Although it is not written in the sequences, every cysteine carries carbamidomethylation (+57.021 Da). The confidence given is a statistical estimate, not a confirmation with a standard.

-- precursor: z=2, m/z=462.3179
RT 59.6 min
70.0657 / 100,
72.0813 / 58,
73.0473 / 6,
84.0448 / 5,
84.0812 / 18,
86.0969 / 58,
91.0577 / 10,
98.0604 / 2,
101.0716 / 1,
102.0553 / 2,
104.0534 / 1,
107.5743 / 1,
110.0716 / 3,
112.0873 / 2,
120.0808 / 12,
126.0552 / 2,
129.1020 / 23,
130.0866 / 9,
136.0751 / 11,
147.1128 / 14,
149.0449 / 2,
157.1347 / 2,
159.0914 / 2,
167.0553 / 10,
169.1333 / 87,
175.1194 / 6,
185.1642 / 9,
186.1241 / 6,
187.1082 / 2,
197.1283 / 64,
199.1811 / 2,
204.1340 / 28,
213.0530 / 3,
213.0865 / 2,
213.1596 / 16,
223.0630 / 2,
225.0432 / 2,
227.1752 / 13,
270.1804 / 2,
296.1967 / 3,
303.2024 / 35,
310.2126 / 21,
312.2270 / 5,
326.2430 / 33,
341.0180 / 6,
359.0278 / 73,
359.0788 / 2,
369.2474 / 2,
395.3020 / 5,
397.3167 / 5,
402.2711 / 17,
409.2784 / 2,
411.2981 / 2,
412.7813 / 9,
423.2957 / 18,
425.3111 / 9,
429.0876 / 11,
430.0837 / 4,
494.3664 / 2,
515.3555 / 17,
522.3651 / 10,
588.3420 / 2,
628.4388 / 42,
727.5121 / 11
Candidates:
1. VPVLLVVGK (99%)
Molecular formula: C45H82N10O10 | Calculated mass: 922.6215 Da | Error: -0.3 ppm | Intensity explained: 78% | Cleavages seen: 8 of 8 | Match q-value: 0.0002 | Precursor neutral mass: 922.621 Da | Residues the ladder does not order: none
Fragment assignments: 70.0657 [imm(P)]; 72.0813 [imm(V)]; 84.0812 [imm(K-NH3)]; 86.0969 [imm(L/I)]; 129.1020 [y1-H2O]; 130.0866 [y1-NH3]; 147.1128 [y1]; 169.1333 [a2]; 185.1642 [int. VL-CO]; 186.1241 [y2-H2O]; 187.1082 [y2-NH3]; 197.1283 [b2]; 199.1811 [int. LL-CO]; 204.1340 [y2]; 213.1596 [int. VL]; 227.1752 [int. LL]; 296.1967 [b3]; 303.2024 [y3]; 310.2126 [int. PVL]; 312.2270 [int. LVV]; 326.2430 [int. VLL]; 369.2474 [int. LVVG]; 402.2711 [y4]; 409.2784 [b4]; 412.7813 [y8(2+)]; 423.2957 [int. PVLL]; 425.3111 [int. VLLV]; 494.3664 [a5]; 515.3555 [y5]; 522.3651 [b5]; 628.4388 [y6]; 727.5121 [y7]

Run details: Species of origin: Hyphomicrobium sp. MC8b. Digestion of the proteins employed trypsin. Data acquired on Q Exactive HF.